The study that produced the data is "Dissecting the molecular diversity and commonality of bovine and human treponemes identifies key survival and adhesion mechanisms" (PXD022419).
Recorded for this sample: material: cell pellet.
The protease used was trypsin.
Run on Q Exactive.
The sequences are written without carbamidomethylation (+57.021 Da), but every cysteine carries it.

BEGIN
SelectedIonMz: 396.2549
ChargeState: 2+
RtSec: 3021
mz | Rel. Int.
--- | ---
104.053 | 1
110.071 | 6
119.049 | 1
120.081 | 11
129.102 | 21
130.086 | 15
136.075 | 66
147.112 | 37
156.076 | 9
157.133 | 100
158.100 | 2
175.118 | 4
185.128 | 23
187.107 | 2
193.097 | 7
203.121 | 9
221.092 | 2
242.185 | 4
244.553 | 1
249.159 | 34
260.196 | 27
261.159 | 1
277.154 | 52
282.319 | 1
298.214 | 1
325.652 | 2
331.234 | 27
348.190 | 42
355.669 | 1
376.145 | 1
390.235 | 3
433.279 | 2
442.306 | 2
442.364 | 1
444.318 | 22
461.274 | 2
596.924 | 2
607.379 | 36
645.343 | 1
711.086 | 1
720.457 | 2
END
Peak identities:
m/z 147.112: y1 +K
m/z 260.196: y2 +L
m/z 331.234: y3 +A
m/z 444.318: y4 +L
m/z 607.379: y5 +Y
m/z 720.457: y6 +L
m/z 185.128: b2 +AL
m/z 348.190: b3 +Y
m/z 461.274: b4 +L
m/z 129.102: y1-H2O
m/z 130.086: y1-NH3
m/z 242.185: y2-H2O
m/z 157.133: a2
m/z 433.279: a4
m/z 249.159: LY-CO internal
m/z 277.154: LY internal
m/z 298.214: LAL internal
m/z 390.235: LYL internal
m/z 136.075: immonium Y
Sequence: ALYLALK [high]
Formula: C39H66N8O9
Mass error: -0.0 ppm
Protein: Glucose-6-phosphate isomerase (pgi, A0AA87TEM5)
Protein positions: 161-167
Measured neutral mass: 790.495 Da